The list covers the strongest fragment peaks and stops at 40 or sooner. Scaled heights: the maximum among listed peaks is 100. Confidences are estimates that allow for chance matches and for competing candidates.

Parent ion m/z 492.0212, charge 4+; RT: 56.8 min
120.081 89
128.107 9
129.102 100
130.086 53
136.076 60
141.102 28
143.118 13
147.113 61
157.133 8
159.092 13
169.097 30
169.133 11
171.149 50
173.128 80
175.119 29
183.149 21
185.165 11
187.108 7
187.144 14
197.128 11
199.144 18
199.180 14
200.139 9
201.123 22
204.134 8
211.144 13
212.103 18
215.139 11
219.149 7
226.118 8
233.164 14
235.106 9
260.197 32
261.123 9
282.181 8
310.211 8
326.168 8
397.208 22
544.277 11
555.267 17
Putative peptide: VVAPNLEANKDWRPDLK
Estimated confidence: 0.60
Marked peaks:
120.081 89 ?
128.107 9 ?
129.102 100 y1-H2O
130.086 53 y1-NH3
136.076 60 ?
141.102 28 ?
143.118 13 ?
147.113 61 y1
157.133 8 ?
159.092 13 Imm-W
169.097 30 ?
169.133 11 ?
171.149 50 a2
173.128 80 ?
175.119 29 ?
183.149 21 ?
185.165 11 ?
187.108 7 ?
187.144 14 ?
197.128 11 ?
199.144 18 b2
199.180 14 ?
200.139 9 ?
201.123 22 ?
204.134 8 ?
211.144 13 ?
212.103 18 ?
215.139 11 ?
219.149 7 ?
226.118 8 ?
233.164 14 ?
235.106 9 ?
260.197 32 y2
261.123 9 ?
282.181 8 ?
310.211 8 ?
326.168 8 int. PDL
397.208 22 ?
544.277 11 ?
555.267 17 int. DWRP

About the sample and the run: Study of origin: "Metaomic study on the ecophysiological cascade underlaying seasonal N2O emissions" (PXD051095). Digested with trypsin. MS/MS on Q Exactive Plus, fragmentation by HCD.